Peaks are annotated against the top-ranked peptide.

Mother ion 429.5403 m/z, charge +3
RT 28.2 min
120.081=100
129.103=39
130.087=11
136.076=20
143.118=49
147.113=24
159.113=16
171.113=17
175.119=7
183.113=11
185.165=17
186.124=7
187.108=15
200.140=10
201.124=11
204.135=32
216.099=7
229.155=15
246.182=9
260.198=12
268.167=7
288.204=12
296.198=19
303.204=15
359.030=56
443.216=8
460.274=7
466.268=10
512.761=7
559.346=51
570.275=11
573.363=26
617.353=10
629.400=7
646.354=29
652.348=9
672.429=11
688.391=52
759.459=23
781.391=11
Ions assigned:
- 147.11: y1
- 204.14: y2
- 303.20: y3
- 466.27: y4
- 652.35: y5
- 781.39: y6
- 512.76: y8^2
- 570.28: y9^2
- 129.10: y1-H2O
- 130.09: y1-NH3
- 186.12: y2-H2O
- 187.11: y2-NH3
- 120.08: F immonium
- 136.08: Y immonium
Top candidate: FDDKEWYVGK 99%
Modifications: none
Calculated monoisotopic mass: 1285.5979 Da
Precursor mass error: +0.9 ppm
Intensity explained: 38%
Cleavages seen: 8 of 9

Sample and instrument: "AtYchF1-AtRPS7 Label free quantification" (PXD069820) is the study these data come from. The sample comes from Arabidopsis thaliana. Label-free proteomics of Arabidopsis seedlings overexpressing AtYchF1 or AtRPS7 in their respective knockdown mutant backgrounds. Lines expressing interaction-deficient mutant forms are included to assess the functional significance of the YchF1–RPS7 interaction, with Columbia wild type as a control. Conditions of this sample: material: whole seedlings; time: 11 days old. The sample was digested using trypsin. The spectra come from Orbitrap Fusion Lumos, and fragmentation was by HCD.